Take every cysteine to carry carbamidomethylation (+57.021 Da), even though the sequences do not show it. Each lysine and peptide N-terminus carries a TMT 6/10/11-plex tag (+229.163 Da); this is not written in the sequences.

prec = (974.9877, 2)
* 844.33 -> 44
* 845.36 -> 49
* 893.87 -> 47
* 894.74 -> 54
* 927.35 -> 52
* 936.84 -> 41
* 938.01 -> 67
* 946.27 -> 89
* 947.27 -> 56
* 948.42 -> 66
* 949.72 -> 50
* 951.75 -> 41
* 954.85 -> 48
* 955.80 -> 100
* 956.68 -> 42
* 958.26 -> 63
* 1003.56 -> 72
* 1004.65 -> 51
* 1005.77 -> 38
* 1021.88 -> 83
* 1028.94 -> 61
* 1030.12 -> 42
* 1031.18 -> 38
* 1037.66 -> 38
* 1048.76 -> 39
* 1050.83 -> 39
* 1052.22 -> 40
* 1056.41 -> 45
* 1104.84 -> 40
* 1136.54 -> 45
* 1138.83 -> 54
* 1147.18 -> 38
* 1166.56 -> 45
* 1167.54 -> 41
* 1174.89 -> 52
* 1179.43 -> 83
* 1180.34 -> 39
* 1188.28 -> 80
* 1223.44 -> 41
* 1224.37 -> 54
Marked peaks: 946.27 [y7], 947.27 [y7+i], 1003.56 [y8 or b8], 1166.56 [b9], 1167.54 [b9+i]
Top candidate: VSSGTWVGYQYPGYR
Confidence: 0.60
Other candidates: none in contention
Observed mass: 1947.961 Da

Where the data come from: The study's record names Homo sapiens and Bos taurus. Experimental condition: material: eye lens; extract: tryptic peptides, high-pH reversed-phase fraction; fraction: 4. The digest was prepared with trypsin. Precursors were fragmented using CID; instrument: Orbitrap Fusion Lumos. Fragment m/z values are accurate only to about 0.5.